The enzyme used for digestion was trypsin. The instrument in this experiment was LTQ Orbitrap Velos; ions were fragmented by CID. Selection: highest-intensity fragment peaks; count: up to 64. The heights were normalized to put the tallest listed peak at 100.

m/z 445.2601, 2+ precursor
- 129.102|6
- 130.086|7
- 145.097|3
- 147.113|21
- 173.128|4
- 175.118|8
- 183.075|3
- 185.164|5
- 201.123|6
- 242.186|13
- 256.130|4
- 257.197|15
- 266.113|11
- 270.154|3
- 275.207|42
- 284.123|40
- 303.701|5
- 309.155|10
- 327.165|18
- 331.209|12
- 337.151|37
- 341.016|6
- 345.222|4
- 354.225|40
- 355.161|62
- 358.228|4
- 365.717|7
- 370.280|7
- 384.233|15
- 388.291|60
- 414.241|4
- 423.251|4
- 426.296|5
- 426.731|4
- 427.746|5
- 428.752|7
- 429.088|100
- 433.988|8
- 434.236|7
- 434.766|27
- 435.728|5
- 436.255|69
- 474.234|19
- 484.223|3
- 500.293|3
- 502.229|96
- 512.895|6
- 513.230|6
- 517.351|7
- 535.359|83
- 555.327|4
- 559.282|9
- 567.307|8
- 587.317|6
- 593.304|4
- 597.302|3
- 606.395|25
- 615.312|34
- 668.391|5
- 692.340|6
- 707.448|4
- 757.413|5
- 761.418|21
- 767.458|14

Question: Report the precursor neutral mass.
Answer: 888.506 Da, from (m/z − 1.00728) × 2.

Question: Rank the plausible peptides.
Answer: [-17.0265]-QATAFIKK
Probability correct: 99%

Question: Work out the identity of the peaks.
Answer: 502.229 is b5 | 535.359 is y4 | 436.255 is precursor-H2O²⁺ | 355.161 is b4 | 388.291 is y3 | 275.207 is y2 | 354.225 is y6²⁺ | 284.123 is b3 | 337.151 is b4-H2O | 615.312 is b6 | 606.395 is y5 | 147.113 is y1 | 474.234 is a5 | 327.165 is a4 | 257.197 is y2-H2O | 242.186 is IK internal | 266.113 is b3-H2O | 370.280 is y3-H2O | 517.351 is y4-H2O | 130.086 is y1-NH3 | 587.317 is a6 | 129.102 is y1-H2O | 303.701 is y5²⁺ | 256.130 is a3 | 345.222 is y6-H2O²⁺ | 707.448 is y6 | 183.075 is b2 | 597.302 is b6-H2O | 484.223 is b5-H2O

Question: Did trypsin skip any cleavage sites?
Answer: The chain stayed uncut after K7, which makes 1.

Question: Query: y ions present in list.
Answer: y1, y2, y3, y4, y5 and y6.

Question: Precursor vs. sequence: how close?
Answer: The calculated m/z comes out at 445.2607, for an error of -1.4 ppm.